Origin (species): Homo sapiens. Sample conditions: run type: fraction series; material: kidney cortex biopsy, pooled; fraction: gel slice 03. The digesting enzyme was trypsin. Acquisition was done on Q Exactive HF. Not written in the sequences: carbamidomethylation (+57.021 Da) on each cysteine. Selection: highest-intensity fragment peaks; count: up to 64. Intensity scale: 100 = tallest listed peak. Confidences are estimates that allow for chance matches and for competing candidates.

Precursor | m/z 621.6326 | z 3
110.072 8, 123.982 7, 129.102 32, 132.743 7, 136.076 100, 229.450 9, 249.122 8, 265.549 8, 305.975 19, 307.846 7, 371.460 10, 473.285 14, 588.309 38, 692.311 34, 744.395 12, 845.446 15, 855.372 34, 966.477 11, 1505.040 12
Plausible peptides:
- ARWYDYYTGVDINAR (90%)
Explained intensity: 64%
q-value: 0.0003
Protein match: Maltase-glucoamylase (MGAM, O43451)
Residues the ladder does not order: A1-D5, G9-V10, I12-R15
Peak labels: 473.285 y4, 588.309 y5, 744.395 y7, 845.446 y8, 692.311 b5, 855.372 b6, 136.076 Y immonium